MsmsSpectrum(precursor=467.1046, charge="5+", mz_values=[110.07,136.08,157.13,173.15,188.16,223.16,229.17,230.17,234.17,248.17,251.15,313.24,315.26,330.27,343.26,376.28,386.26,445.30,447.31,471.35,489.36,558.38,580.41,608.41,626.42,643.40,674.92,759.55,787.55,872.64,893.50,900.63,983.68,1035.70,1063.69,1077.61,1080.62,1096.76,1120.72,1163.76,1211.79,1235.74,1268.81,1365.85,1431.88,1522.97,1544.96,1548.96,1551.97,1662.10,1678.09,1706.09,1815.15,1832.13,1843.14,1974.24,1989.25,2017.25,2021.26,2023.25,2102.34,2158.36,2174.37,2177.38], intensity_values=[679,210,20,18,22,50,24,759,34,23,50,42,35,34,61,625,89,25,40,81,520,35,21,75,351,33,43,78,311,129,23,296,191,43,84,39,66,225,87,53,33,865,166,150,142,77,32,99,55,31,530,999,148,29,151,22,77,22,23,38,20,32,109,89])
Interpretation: [+229.1629]-ISK[+229.1629]LYGDLK[+229.1629]HLK[+229.1629], 99%
Theoretical neutral mass: 2330.4861 Da
Error: +0.2 ppm
Cleavages seen: 10 of 11
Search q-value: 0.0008
Protein: Succinate dehydrogenase [ubiquinone] flavoprotein subunit, mitochondrial (SDHA, P31040)
Position in protein: 539-550
Organism: Homo sapiens
Observed mass: 2330.487 Da
What each peak is:
- 376.28: y1
- 489.36: y2
- 626.42: y3
- 983.68: y4
- 1096.76: y5
- 1211.79: y6
- 1268.81: y7
- 1431.88: y8
- 1544.96: y9
- 1989.25: y11
- 343.26: b1
- 787.55: b3
- 900.63: b4
- 1063.69: b5
- 1120.72: b6
- 1235.74: b7
- 674.92: b8++
- 1706.09: b9
- 1843.14: b10
- 471.35: y2-H2O
- 608.41: y3-H2O
- 315.26: a1
- 759.55: a3
- 872.64: a4
- 1035.70: a5
- 1678.09: a9
- 1815.15: a10
- 223.16: internal HL-CO
- 251.15: internal HL
- 445.30: internal SK[+229.1629]
- 558.38: internal SK[+229.1629]L
- 643.40: internal GDLK[+229.1629]
- 110.07: imm(H)
- 136.08: imm(Y)
- 230.17: tag ion

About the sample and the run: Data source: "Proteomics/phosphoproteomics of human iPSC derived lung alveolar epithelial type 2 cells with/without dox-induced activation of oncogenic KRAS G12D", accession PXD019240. The sample analysed here came from Homo sapiens. The sample: strain: iPSC line with NKX2-1 GFP and SFTPC tdTomato reporters; material: iPSC-derived alveolar epithelial type 2 cells; genotype: doxycycline-inducible KRAS G12D in AAVS1; extract: whole proteome; tmt mix: doxycycline vs vehicle. Proteolysis was carried out with trypsin. Tandem mass spectra were obtained on Q Exactive HF-X. Charge deconvolution was applied to those fragments whose charge was readable.